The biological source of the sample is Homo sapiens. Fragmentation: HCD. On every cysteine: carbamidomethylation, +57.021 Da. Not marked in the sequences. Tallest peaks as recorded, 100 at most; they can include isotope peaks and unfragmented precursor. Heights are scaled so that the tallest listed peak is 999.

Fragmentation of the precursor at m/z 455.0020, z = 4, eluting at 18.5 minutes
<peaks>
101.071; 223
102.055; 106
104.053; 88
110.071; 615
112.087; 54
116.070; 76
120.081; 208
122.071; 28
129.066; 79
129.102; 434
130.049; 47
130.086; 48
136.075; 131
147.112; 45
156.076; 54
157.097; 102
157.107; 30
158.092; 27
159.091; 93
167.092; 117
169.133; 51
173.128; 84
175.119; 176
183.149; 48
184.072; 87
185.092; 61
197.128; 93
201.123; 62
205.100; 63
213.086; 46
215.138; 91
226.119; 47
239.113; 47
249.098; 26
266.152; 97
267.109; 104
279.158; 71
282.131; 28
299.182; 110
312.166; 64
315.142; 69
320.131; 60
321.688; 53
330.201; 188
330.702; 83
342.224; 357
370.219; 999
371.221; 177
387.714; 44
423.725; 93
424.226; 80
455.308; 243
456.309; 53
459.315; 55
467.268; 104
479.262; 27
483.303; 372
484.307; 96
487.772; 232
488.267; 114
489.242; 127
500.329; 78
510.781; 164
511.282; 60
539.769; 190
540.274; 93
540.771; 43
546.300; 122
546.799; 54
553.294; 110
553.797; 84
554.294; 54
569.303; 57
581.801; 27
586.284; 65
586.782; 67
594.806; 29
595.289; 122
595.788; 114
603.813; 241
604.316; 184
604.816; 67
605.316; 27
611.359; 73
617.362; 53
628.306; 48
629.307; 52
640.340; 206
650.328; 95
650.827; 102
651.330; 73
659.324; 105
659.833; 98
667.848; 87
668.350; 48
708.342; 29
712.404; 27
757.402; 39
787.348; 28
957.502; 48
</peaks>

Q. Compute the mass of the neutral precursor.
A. The expression (m/z − 1.00728) × 4 evaluates to 1815.979 Da.

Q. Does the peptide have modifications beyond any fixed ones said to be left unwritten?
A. No modifications to list.

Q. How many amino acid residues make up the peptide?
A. It has 16 residues.

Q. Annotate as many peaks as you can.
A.
147.112	y1
459.315	y3
330.201	y5^2+
387.714	y6^2+
487.772	y8^2+
553.294	y9^2+
603.813	y10^2+
667.848	y11^2+
299.182	b3
370.219	b4
483.303	b5
611.359	b6
712.404	b7
129.102	y1-18
130.086	y1-17
321.688	y5-17^2+
757.402	y6-17
957.502	y8-17
479.262	y8-17^2+
594.806	y10-18^2+
659.324	y11-17^2+
342.224	a4
455.308	a5
101.071	Imm-Q
102.055	Imm-E
104.053	Imm-M
112.087	Imm-R-17
330.702	y5^2+ M+1
371.221	b4 M+1
456.309	a5 M+1
484.307	b5 M+1
553.797	y9^2+ M+1
554.294	y9^2+ M+2
604.316	y10^2+ M+1
604.816	y10^2+ M+2
605.316	y10^2+ M+3
668.350	y11^2+ M+1

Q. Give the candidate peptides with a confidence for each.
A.
  RAAAIQTMSLDAERRK (prob. 99%)

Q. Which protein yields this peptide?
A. Semaphorin-7A (SEMA7A, O75326), residues 461 to 476.

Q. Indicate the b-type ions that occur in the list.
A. b3, b4, b5, b6 and b7.

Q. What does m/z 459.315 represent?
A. The peak at m/z 459.315 comes from y3, that is, the last 3 residues (RRK), charge 1+.

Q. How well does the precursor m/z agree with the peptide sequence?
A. The m/z calculates to 455.0007, so the error is +2.8 ppm.